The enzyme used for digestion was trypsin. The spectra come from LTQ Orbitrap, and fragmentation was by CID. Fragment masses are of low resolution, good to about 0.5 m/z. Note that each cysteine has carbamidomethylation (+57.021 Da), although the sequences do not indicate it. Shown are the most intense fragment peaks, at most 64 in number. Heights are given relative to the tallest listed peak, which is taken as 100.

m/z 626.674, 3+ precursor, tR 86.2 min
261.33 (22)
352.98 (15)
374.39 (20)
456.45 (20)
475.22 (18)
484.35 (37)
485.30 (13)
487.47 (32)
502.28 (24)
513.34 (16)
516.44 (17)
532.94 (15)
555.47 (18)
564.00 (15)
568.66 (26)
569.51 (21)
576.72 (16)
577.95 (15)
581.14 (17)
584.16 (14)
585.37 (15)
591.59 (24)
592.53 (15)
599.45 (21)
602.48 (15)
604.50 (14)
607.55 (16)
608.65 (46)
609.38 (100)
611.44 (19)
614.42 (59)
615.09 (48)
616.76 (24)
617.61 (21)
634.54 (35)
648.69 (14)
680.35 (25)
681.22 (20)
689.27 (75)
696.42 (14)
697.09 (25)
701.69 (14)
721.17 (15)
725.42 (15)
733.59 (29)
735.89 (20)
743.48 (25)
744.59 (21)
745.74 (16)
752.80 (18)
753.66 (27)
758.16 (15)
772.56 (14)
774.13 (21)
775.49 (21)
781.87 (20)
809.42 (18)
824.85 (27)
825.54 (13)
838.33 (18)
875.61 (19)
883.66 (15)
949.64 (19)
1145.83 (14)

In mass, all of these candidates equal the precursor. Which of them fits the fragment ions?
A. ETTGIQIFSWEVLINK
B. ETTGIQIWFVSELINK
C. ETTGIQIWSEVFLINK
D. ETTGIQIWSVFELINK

Option C: ETTGIQIWSEVFLINK.

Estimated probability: 0.99
Peaks accounted for:
261.33 → y2
374.39 → y3
484.35 → b5-H2O
485.30 → b5-H2O iso1
487.47 → y4
502.28 → b5
568.66 → y9^2
602.48 → a6
634.54 → y5
689.27 → y11^2
696.42 → b12^2
733.59 → y6
743.48 → b7
774.13 → y13^2
824.85 → y14^2
949.64 → y8